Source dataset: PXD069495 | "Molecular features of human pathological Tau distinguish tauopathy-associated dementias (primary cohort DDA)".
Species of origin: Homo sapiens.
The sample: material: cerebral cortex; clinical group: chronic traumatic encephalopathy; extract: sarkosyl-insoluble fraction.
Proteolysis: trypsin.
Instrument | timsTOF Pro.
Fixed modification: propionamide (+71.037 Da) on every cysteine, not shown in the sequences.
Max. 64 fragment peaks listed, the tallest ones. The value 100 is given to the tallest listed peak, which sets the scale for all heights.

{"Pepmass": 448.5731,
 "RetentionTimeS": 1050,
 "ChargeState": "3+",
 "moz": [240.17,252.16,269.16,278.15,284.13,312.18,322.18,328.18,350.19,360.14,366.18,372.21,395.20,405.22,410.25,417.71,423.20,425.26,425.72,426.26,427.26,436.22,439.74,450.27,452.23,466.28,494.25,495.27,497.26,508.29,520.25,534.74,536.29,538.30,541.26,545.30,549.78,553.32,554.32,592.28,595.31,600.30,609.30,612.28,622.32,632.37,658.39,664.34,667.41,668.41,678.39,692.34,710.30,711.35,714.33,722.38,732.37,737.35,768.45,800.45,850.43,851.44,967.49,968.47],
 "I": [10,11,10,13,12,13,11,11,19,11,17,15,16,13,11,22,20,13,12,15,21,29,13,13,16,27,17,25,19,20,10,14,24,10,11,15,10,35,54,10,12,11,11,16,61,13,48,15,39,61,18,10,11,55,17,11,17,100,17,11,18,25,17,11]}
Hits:
#1 VKEHIN[Deamidated]SVSAMK | 99%
Elemental formula: C57H98N16O19S; Mass error: +4.4 ppm; Bond coverage: 7 of 11; Source protein: Cytoplasmic dynein 1 heavy chain 1 (DYNC1H1, Q14204); Position in protein: 1497-1508; Organism: Homo sapiens; Residues whose order the peaks leave open: V1-E3, S9-A10, M11-K12
Assigned peaks: 278.15 [y2], 436.22 [y4], 622.32 [y6], 737.35 [y7], 850.43 [y8], 425.72 [y8²⁺], 494.25 [y9²⁺], 722.38 [b6], 405.22 [b7²⁺], 549.78 [y10-H2O²⁺], 395.20 [internal KEH], 508.29 [internal KEHI]